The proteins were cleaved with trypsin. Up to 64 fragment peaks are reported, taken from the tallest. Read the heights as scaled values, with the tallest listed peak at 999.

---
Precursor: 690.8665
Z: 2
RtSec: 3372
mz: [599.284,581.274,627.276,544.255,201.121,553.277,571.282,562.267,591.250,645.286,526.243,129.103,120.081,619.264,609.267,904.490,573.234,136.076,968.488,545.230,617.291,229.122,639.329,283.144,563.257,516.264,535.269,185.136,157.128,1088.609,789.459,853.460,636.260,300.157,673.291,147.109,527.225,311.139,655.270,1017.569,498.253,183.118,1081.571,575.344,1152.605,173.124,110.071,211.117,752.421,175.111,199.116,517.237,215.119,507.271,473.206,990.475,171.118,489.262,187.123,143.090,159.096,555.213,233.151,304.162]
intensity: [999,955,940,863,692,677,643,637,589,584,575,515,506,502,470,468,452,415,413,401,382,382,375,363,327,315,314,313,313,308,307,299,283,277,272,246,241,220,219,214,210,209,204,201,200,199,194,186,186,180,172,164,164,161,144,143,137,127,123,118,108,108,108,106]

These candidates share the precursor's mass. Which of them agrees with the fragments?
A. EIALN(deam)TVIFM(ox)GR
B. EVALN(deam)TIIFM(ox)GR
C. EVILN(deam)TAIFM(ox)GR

B fits best. For the b and y ions, the match counts are 2 for A, 9 for B and 4 for C.

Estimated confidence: secure, 98%
Peaks accounted for:
F immonium: 120.081
a2+: 201.121
b2+: 229.122
b3+: 300.157
y4+: 526.243
y5+: 639.329
y6+: 752.421
y7-CH4SO+: 789.459
y7+: 853.460
y8-CH4SO+: 904.490
y8+: 968.488
y9-CH4SO+: 1017.569
y9+: 1081.571
y10-CH4SO+: 1088.609
y10+: 1152.605